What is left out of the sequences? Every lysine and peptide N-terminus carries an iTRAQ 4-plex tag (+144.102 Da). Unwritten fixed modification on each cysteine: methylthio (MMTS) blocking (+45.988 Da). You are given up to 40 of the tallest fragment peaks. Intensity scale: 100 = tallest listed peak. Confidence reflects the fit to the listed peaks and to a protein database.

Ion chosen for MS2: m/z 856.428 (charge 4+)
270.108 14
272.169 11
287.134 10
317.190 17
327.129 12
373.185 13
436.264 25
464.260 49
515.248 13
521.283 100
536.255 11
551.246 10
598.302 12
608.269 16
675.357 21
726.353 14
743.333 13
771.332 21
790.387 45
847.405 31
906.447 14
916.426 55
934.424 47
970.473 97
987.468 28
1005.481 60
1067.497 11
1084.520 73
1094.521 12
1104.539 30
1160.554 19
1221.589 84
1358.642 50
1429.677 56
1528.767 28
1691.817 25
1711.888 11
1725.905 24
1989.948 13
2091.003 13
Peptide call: TAFGPGDGSAVIDTGQLYVAHHNPFQYYPR
ID confidence: very strong, 99%
Neutral mass: 3421.683 Da
Stretches of unproven order: T1-A2, P5-G6, I12-D13, G15-L17, P24-F25, P29-R30
Explained peaks: y2 +PR (272.169), y4 +YY (598.302), y5 +Q (726.353), y7 +PF (970.473), y8 +N (1084.520), y9 +H (1221.589), y10 +H (1358.642), y11 +A (1429.677), y12 +V (1528.767), y13 +Y (1691.817), y16 +GQL (1989.948), y17 +T (2091.003), b2 +TA (317.190), b3 +F (464.260), b4 +G (521.283), b6 +PG (675.357), b7 +D (790.387), b8 +G (847.405), b9 +S (934.424), b10 +A (1005.481), b11 +V (1104.539), y8-NH3 (1067.497), y18-H2O(2+) (1094.521), b9-H2O (916.426), b10-H2O (987.468), a3 (436.264), a9 (906.447), int(PGD) (270.108), int(TGQ) (287.134), int(GPGD) (327.129), int(PFQ) (373.185)

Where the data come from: The biological source of the sample is Acidithiobacillus ferrooxidans ATCC 53993. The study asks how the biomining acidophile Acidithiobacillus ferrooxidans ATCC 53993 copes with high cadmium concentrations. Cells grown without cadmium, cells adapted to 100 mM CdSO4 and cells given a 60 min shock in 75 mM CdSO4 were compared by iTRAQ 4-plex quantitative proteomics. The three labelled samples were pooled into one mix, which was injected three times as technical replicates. The sample: strain: ATCC 53993; material: cells; itraq mix: control (114), adapted to 100 mM CdSO4 (115), 60 min shock in 75 mM CdSO4 (116). Proteolysis was carried out with trypsin. The instrument was TripleTOF 5600.